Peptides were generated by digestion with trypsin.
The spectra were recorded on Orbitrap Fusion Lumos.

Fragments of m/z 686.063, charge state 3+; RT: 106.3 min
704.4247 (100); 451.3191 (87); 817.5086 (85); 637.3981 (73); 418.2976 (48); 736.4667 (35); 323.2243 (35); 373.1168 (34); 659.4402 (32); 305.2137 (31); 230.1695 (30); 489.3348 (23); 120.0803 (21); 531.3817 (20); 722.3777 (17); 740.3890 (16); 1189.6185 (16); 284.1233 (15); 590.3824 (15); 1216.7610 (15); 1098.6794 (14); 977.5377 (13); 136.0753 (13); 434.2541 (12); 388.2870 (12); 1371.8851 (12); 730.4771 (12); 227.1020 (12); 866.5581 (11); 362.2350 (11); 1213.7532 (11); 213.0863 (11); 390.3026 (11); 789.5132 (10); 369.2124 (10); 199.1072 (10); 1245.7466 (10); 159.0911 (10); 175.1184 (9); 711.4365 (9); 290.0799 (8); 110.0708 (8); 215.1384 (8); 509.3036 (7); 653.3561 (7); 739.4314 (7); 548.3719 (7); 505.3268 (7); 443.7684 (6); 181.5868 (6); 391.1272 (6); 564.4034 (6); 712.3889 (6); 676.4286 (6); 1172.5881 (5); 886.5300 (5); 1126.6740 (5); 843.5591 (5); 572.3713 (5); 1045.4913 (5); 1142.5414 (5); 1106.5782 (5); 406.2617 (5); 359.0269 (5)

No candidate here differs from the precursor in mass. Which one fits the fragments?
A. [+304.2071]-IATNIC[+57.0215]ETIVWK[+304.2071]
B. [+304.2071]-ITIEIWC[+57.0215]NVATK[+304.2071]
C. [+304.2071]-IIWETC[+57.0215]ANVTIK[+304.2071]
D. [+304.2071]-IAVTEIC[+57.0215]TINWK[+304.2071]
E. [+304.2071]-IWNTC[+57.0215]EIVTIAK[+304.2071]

A = [+304.2071]-IATNIC[+57.0215]ETIVWK[+304.2071].

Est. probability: 0.99
Marked peaks:
W immonium 159.0911
internal TI 215.1384
internal C[+57.0215]E 290.0799
intact tag 305.2137
internal C[+57.0215]ET-H2O 373.1168
a1 390.3026
internal C[+57.0215]ET 391.1272
b1 418.2976
y1 451.3191
b2 489.3348
b3-H2O 572.3713
b3 590.3824
y2 637.3981
a4 676.4286
b4 704.4247
y3 736.4667
a5 789.5132
b5 817.5086
b6 977.5377
b7 1106.5782
b8-H2O 1189.6185